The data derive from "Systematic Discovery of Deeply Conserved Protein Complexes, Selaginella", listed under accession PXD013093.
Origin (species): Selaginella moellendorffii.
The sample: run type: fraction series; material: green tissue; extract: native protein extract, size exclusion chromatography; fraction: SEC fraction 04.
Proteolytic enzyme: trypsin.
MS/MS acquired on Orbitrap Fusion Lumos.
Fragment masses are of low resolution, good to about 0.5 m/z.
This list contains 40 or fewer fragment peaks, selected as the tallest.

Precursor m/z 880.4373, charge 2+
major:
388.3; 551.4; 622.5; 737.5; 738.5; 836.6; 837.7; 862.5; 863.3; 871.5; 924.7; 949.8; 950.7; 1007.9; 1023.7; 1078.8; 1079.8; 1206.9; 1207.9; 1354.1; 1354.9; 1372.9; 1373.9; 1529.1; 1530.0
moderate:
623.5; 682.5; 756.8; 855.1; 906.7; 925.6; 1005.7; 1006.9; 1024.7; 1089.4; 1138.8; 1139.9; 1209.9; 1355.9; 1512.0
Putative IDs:
#1 FTSAFQEIVDAYGVGR 0.99
Modifications: none
Elemental formula: C80H118N20O25
Precursor error: +1.3 ppm
Matched intensity: 83%
Cleavages seen: 11 of 15
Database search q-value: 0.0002
Neutral mass: 1758.860 Da
Residues the ladder does not order: F1-T2, S3-A4, G13-V14, G15-R16
Fragment assignments: [(388.3, "y4"), (551.4, "y5"), (622.5, "y6"), (737.5, "y7"), (836.6, "y8"), (949.8, "y9"), (1078.8, "y10"), (1206.9, "y11"), (1354.1, "y12"), (1512.0, "y14"), (756.8, "y14²⁺"), (682.5, "b6"), (924.7, "b8"), (1023.7, "b9"), (1138.8, "b10"), (1209.9, "b11"), (1372.9, "b12"), (1529.1, "b14"), (906.7, "b8-H2O"), (1005.7, "b9-H2O"), (871.5, "parent-H2O²⁺"), (623.5, "y6+i"), (738.5, "y7+i"), (837.7, "y8+i"), (925.6, "b8+i"), (950.7, "y9+i"), (1024.7, "b9+i"), (1079.8, "y10+i"), (1207.9, "y11+i"), (1373.9, "b12+i"), (1530.0, "b14+i")]